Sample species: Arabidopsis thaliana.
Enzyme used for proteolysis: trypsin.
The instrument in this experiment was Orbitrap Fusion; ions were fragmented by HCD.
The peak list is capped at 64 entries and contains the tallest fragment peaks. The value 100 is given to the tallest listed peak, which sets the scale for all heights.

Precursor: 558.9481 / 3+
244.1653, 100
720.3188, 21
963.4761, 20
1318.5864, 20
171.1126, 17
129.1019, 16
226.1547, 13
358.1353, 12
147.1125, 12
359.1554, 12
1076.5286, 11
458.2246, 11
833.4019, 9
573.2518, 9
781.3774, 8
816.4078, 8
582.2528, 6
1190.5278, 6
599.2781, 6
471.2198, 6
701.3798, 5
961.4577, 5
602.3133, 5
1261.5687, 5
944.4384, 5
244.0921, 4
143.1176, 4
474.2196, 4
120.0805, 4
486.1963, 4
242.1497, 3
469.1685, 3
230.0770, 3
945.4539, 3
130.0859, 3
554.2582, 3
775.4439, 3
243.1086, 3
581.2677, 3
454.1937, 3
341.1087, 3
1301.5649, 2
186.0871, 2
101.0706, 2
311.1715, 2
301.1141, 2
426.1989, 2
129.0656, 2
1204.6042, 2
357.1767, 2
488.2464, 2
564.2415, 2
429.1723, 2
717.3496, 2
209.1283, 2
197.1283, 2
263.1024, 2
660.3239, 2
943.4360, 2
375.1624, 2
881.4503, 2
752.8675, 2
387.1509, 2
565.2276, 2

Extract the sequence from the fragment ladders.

Precursor record: m/z 558.9481 | charge 3+ | neutral mass 1673.822 Da.

y fragments, read from the C-terminus, starting with one water and one proton (19.018):
y1 147.1125: +128.0947 = K
y2 244.1653: +97.0528 = P
y4 474.2196: +230.0543 = tentatively D + D
y5 602.3133: +128.0937 = K
y6 701.3798: +99.0665 = V
y7 816.4078: +115.0280 = D
y8 963.4761: +147.0683 = F
Last y ion to whole peptide (MH+): 711.35 = a stretch of undetermined residues

b ladder from the N-terminus, baseline proton = 1.007:
b2 171.1126: +170.1053 = tentatively A + V, or G + L/I, order unknown
b3 242.1497: +71.0371 = A
b5 471.2198: +229.0701 = tentatively D + N, order unknown
b6 599.2781: +128.0583 = Q

Joining the ladders at b 599.2781 and y 963.4761: 113.08 = L/I

Putting the steps together: {170.1053}A{229.0701}QLFDVK{230.0543}PK. This is not a full sequence. Any L could be I.

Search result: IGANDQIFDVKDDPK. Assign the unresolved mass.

IG accounts for the 170.1053 gap (calc. 170.106).
ND accounts for the 229.0701 gap (calc. 229.070).
DD accounts for the 230.0543 gap (calc. 230.054).
The peptide's calculated mass is 1673.826 Da.

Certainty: secure
Peak labels: 147.11: y1, 244.17: y2, 474.22: y4, 602.31: y5, 701.38: y6, 816.41: y7, 963.48: y8, 660.32: y11 2+, 717.35: y12 2+, 752.87: y13 2+, 781.38: y14 2+, 171.11: b2, 242.15: b3, 471.22: b5, 599.28: b6, 129.10: y1-H2O, 130.09: y1-NH3, 226.15: y2-H2O, 454.19: b5-NH3, 581.27: b6-H2O, 582.25: b6-NH3, 143.12: a2, 129.07: int(GA), 186.09: int(AN), 230.08: int(ND), 243.11: int(GAN), 244.09: int(DQ), 263.10: int(FD), 301.11: int(AND), 357.18: int(DQI), 358.14: int(NDQ), 359.16: int(KDD), 429.17: int(ANDQ), 458.22: int(DVKD), 101.07: immonium Q, 120.08: immonium F